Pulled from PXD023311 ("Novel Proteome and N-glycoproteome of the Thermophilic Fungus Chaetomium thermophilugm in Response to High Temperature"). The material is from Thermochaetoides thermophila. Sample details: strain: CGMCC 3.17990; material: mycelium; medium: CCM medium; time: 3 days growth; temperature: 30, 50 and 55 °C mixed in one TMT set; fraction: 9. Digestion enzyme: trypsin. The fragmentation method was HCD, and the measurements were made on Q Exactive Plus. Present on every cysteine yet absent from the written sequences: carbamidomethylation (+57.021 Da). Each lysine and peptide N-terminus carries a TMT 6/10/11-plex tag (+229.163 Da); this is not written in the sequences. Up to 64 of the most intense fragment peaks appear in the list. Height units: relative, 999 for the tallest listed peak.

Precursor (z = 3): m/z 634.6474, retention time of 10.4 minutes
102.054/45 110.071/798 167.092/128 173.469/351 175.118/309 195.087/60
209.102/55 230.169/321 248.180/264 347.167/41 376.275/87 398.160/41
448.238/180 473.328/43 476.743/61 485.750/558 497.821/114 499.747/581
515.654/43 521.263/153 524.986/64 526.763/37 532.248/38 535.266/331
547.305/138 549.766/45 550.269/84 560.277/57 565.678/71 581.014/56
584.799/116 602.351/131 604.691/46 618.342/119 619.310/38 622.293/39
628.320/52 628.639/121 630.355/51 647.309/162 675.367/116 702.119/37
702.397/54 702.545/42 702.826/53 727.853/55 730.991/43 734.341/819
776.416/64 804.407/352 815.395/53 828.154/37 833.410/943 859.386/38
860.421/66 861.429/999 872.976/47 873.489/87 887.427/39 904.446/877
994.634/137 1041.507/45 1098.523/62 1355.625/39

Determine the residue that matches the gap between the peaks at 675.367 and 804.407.
It works out to 129.040, which fits glutamate (E) (residue mass 129.043).

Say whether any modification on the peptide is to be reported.
Yes. What should be reported: dioxidation on W1.

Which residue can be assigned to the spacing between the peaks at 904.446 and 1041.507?
The gap amounts to 137.061; the matching residue is histidine (H) at residue mass 137.059.

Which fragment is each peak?
861.429 is b6, 833.410 is y8, 904.446 is y9, 734.341 is y7, 110.071 is immonium H, 499.747 is b7(2+), 804.407 is b5, 535.266 is b8(2+), 230.169 is intact tag, 175.118 is y1, 448.238 is b1, 647.309 is y6, 547.305 is b2, 167.092 is GH-CO internal, 628.639 is precursor-H2O(3+), 618.342 is b3, 584.799 is b9(2+), 675.367 is b4, 776.416 is a5, 1098.523 is y11, 195.087 is GH internal, 560.277 is y5, 727.853 is y15(2+), 209.102 is HA internal, 815.395 is y8-H2O, 628.320 is b10(2+), 549.766 is y11(2+), 102.054 is immonium E, 1041.507 is y10, 347.167 is y3, 887.427 is y9-NH3, 1355.625 is y14, 619.310 is b10-H2O(2+)

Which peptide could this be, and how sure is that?
1. W[Dioxidation]VAGEGHAVSSNVGDR - 90%

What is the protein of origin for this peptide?
Beta-glucosidase cel3A (CTHT_0046670, G0S9P9, Chaetomium thermophilum), residues 255 to 270.

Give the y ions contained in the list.
y1, y3, y5, y6, y7, y8, y9, y10, y11, y14 and y15.

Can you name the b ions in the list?
b1, b2, b3, b4, b5, b6, b7, b8, b9 and b10.